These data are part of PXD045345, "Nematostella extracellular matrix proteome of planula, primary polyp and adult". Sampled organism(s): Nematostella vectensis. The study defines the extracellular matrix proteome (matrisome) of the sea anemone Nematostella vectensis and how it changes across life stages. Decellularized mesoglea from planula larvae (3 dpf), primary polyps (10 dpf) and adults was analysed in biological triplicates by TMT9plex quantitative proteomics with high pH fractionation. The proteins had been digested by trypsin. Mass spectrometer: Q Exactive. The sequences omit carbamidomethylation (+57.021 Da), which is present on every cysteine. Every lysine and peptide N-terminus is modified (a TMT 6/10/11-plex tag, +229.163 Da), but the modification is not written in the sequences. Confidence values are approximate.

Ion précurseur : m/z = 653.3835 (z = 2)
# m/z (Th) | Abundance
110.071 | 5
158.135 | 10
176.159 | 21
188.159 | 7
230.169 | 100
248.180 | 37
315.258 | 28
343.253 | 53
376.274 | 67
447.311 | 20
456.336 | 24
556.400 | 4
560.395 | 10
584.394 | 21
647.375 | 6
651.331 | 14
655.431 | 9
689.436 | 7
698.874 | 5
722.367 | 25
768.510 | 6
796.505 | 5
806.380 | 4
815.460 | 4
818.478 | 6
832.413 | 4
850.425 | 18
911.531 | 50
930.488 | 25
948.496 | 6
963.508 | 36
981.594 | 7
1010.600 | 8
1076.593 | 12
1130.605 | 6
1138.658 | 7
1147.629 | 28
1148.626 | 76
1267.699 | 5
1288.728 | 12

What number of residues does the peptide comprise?
Peptide length = 7 residues.

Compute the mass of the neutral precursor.
It comes to 1304.752 Da, via (m/z − 1.00728) × 2.

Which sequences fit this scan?
1. ILQACDK (confidence 0.99)

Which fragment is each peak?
{"tag ion": 230.17, "a1": 315.26, "b1": 343.25, "y1": 376.27, "b2": 456.34, "a3": 556.40, "b3": 584.39, "y3": 651.33, "b4": 655.43, "y4": 722.37, "b5": 815.46, "y5-18": 832.41, "y5": 850.43, "b6": 930.49, "y6": 963.51}

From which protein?
Coatomer subunit alpha (NEMVEDRAFT_v1g187173, A7S9A4), residues 1144 to 1150.